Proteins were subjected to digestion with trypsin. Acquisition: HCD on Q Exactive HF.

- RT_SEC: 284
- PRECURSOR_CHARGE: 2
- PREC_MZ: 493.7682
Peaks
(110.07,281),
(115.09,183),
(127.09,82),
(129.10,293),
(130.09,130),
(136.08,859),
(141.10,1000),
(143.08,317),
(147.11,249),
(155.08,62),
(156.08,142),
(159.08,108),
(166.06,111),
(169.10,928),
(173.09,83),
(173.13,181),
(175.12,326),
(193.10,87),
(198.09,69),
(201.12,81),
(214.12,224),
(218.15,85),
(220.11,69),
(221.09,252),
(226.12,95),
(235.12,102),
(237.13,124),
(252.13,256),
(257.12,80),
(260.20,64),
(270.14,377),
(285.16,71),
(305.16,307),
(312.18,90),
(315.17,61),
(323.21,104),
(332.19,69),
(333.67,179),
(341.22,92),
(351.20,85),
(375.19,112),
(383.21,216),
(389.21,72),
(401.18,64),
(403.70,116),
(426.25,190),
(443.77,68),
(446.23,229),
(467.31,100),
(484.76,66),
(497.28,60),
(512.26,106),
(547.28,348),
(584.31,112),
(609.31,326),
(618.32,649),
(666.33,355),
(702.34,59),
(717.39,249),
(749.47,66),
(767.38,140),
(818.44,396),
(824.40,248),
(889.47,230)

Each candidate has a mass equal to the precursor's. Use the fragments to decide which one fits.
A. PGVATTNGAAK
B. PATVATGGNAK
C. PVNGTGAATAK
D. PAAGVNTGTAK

PATVATGGNAK, option B.

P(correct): 99%
Peaks accounted for:
129.10	y1-H2O
130.09	y1-NH3
141.10	a2
147.11	y1
155.08	int AT-H2O
159.08	int TG
169.10	b2
173.09	int AT
201.12	y2-NH3
218.15	y2
252.13	b3-H2O
270.14	b3
315.17	y3-NH3
332.19	y3
351.20	b4-H2O
389.21	y4
446.23	y5
484.76	precursor-H2O²⁺
547.28	y6
618.32	y7
717.39	y8
818.44	y9
889.47	y10